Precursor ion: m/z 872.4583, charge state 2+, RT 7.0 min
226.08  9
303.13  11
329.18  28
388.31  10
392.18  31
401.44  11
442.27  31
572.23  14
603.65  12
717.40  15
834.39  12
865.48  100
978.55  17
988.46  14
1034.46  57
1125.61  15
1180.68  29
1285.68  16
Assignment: IDYLNM[+15.9949]LPFDVFIK
Confidence: leaning
Not ruled out: n/a
Fragment annotation: y7 865.48; y8 978.55; y9 1125.61; b3 392.18

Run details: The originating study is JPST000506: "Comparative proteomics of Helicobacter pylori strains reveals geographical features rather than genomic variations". Sample conditions: organism: Helicobacter pylori. Protease for the digest: trypsin.